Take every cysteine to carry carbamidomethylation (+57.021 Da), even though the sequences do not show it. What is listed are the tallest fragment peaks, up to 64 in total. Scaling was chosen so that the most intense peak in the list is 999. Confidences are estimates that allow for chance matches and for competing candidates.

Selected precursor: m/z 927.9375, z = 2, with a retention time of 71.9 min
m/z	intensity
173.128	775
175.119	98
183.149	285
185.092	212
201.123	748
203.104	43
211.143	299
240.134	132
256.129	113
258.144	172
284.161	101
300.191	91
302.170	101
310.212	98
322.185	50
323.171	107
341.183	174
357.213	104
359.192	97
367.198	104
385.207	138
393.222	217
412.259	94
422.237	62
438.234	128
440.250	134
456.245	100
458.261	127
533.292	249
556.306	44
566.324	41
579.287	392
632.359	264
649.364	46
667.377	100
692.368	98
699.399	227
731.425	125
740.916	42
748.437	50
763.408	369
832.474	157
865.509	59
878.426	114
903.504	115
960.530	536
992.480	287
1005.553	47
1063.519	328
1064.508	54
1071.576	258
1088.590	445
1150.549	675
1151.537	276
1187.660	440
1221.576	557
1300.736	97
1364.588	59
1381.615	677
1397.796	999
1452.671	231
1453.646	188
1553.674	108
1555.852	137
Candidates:
1) SITTACASANDAIGEAFR [confident, 99%]
Modifications: only the fixed ones | Calculated mass: 1853.8578 Da | Error: +1.4 ppm | Bond coverage: 15 of 17 | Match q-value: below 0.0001 | Protein: 3-oxoacyl-[acyl-carrier-protein] synthase 2 (fabF, A0AAX1K2D4)
Ion assignments:
- a2+, 173.128
- y1+, 175.119
- int TT-H2O, 185.092
- b2+, 201.123
- int TT, 203.104
- b3-H2O+, 284.161
- b3+, 302.170
- y2+, 322.185
- b4-H2O+, 385.207
- y3+, 393.222
- b5-H2O+, 456.245
- y5+, 579.287
- y6+, 692.368
- y7+, 763.408
- y8+, 878.426
- y9+, 992.480
- y10+, 1063.519
- y11+, 1150.549
- y12+, 1221.576
- y13-NH3+, 1364.588
- y13+, 1381.615
- y14+, 1452.671
- y15+, 1553.674
Likely co-fragmented peptide: TVVGTPIVQGATVVGTVEK [z=2] - b3+ 300.191, b4+ 357.213, b5+ 458.261, y5+ 533.292, y6+ 632.359, y7+ 731.425, y8+ 832.474, y10+ 960.530, y11+ 1088.590, y12+ 1187.660, y13+ 1300.736, y14+ 1397.796

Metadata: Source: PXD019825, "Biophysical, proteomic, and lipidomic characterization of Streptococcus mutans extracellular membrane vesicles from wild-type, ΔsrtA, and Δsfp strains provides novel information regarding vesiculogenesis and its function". Sample source (organism): Streptococcus mutans serotype C. Recorded for this sample: material: cytoplasmic membrane; medium: Terleckyj defined medium; genotype: sfp deletion. The enzyme used for digestion was trypsin. Tandem mass spectra were obtained on Q Exactive HF.